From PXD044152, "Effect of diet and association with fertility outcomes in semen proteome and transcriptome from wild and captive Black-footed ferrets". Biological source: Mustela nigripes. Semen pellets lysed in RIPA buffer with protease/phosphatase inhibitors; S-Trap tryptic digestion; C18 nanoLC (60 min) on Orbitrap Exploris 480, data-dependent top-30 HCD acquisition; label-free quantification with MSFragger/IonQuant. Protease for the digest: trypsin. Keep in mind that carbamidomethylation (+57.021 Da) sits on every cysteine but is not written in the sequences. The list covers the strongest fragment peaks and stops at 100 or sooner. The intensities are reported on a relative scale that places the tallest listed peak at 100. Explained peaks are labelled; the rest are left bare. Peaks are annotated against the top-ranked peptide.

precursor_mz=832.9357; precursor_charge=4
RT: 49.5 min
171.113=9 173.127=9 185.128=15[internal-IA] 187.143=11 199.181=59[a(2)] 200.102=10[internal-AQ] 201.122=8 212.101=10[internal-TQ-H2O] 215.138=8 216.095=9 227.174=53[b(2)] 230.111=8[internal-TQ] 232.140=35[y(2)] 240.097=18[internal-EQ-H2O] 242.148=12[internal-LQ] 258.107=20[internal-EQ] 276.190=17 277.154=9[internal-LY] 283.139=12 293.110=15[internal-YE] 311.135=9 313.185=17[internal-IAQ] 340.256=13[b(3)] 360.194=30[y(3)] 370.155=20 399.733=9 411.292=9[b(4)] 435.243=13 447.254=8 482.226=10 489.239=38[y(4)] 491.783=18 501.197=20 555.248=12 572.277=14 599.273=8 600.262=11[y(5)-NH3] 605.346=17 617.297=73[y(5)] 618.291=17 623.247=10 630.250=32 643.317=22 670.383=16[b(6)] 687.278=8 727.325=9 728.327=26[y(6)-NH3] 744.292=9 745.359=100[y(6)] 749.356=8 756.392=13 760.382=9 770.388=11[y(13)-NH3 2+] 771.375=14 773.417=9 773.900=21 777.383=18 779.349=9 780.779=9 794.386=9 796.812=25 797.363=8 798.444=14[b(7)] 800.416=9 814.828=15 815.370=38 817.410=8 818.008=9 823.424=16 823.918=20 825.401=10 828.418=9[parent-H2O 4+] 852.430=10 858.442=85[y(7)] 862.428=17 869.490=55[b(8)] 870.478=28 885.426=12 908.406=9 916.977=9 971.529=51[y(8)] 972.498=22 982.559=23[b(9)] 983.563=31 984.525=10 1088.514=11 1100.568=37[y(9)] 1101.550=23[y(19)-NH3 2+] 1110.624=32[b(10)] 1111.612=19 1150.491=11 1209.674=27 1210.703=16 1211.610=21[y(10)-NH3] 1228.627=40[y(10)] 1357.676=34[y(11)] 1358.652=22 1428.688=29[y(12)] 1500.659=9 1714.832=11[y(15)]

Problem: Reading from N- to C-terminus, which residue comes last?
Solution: Arginine (R)

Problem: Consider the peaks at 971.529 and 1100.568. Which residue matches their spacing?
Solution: Peak-to-peak difference 129.039; matches glutamate (E), residue mass 129.043.

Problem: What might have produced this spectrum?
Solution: LIIAQMQALQVLYEGTQAEQELLQQEQGR
Assignment confidence: 0.99

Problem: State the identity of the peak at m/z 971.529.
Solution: m/z 971.529, ion y(8), the last 8 residues (LLQQEQGR), charge 1+.

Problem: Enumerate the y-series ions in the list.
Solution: y2, y3, y4, y5, y6, y7, y8, y9, y10, y11, y12 and y15.

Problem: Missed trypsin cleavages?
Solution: Zero missed sites.